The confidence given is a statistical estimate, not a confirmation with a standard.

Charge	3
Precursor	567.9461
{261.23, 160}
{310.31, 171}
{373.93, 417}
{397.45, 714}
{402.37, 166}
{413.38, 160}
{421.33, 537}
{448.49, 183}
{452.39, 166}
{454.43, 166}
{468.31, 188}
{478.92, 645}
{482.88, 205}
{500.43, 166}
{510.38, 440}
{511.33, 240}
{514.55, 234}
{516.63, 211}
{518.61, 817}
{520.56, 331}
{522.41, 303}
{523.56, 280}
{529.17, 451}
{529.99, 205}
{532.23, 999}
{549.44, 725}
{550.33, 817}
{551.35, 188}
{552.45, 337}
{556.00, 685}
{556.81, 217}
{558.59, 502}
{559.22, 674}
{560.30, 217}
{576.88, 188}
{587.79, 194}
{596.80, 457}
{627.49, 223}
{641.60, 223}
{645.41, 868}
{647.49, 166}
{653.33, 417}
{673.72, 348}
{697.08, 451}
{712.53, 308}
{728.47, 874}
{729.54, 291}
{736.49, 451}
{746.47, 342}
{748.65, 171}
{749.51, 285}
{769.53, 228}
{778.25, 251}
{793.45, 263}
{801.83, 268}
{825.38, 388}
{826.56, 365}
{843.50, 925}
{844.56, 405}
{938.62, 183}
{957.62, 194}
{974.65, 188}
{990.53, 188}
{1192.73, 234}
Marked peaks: [(310.31, "y2"), (397.45, "y3"), (510.38, "y4"), (728.47, "y6"), (843.50, "y7"), (478.92, "y8 2+"), (529.17, "y9 2+"), (801.83, "y14 2+"), (532.23, "b5"), (645.41, "b6"), (746.47, "b7"), (373.93, "b7 2+"), (974.65, "b9"), (1192.73, "b11"), (596.80, "b11 2+"), (653.33, "b12 2+"), (697.08, "b13 2+"), (413.38, "y7-H2O 2+"), (576.88, "y10-H2O 2+"), (749.51, "y13-H2O 2+"), (627.49, "b6-H2O"), (421.33, "b8-H2O 2+"), (522.41, "b10-H2O 2+"), (769.53, "b14-H2O 2+"), (641.60, "y11-H2O 2+ or y5"), (729.54, "y6 isotope"), (844.56, "y7 isotope")]
Suggested sequence: VSDTEITLDSMLSYK
Conf.: 0.99
Mods: none | Chemical formula: C73H120N16O28S | Theoretical neutral mass: 1700.8179 Da | Matched intensity: 50% | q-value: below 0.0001

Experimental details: The study covers Bathymodiolus thermophilus and Bathymodiolus azoricus. The sample: material: gill tissue. Protein digestion was performed with trypsin. Fragment m/z values are accurate only to about 0.5.